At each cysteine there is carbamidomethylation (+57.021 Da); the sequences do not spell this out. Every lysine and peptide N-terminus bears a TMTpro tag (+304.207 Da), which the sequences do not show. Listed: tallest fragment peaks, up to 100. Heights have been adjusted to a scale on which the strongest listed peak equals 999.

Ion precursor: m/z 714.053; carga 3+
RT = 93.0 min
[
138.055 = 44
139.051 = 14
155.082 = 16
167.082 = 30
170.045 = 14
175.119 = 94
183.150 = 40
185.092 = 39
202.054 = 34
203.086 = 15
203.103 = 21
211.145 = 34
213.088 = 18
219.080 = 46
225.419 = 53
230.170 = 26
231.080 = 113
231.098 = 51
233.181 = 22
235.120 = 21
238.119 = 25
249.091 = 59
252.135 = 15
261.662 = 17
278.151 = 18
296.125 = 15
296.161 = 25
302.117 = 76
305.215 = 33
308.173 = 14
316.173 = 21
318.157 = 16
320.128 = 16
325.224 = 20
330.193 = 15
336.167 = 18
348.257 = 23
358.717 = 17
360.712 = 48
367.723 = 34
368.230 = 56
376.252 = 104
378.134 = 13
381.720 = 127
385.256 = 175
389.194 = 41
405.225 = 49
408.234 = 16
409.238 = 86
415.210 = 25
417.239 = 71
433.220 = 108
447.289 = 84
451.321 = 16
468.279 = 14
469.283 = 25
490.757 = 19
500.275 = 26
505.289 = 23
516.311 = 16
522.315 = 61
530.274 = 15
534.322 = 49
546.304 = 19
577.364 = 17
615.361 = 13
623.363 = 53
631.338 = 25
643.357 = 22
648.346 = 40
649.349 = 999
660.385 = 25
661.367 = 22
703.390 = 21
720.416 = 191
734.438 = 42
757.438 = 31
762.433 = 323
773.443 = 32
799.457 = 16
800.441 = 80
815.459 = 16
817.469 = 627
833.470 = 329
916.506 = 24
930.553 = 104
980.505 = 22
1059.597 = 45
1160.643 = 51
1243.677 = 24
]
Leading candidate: AASDIAM[Oxidation]TELPPTHPIR
How sure: almost certain
Modifications: oxidation on M7
Elemental formula: C87[13C]7H155N23[15N]2O29S
Matched intensity: 81%
Backbone bonds with an ion: 15 of 16
Protein: 14-3-3 protein epsilon (Ywhae, P62260)
Location: 154-170
Protein's organism: Rattus norvegicus
Order not fixed by the main ion series: P15-I16
Assigned peaks: y1 175.119 | y3 385.256 | y4 522.315 | y4++ 261.662 | y5 623.363 | y6 720.416 | y6++ 360.712 | y7 817.469 | y7++ 409.238 | y8 930.553 | y9 1059.597 | y10 1160.643 | b1 376.252 | b2 447.289 | b3 534.322 | b4 649.349 | b5 762.433 | b6 833.470 | b7 980.505 | y3-NH3 368.230 | y4-NH3 505.289 | y6-NH3 703.390 | y7-H2O 799.457 | y7-NH3 800.441 | y11-CH4SO 1243.677 | b3-H2O 516.311 | b4-H2O 631.338 | b6-H2O 815.459 | b7-CH4SO 916.506 | a1 348.257 | a5 734.438 | int LP-CO 183.150 | int TE-CO 203.103 | int LP 211.145 | int TE-H2O 213.088 | int AM[Oxidation] 219.080 | int M[Oxidation]T-H2O 231.080 | int TE 231.098 | int HP 235.120 | int M[Oxidation]T 249.091 | int PPT-H2O 278.151 | int PPT 296.161 | int AM[Oxidation]T-H2O 302.117 | int PTH-H2O 318.157 | int AM[Oxidation]T 320.128 | int PTH 336.167 | int M[Oxidation]TE 378.134 | int PPTH 433.220 | int PPTHP 530.274 | int PTHPI 546.304 | int PPTHPI 643.357 | cleaved tag 305.215

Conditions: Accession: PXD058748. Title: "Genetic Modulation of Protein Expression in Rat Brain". This sample is of Rattus norvegicus origin. The peptides result from digestion with trypsin. Mass spectrometer Orbitrap Fusion, fragmentation HCD.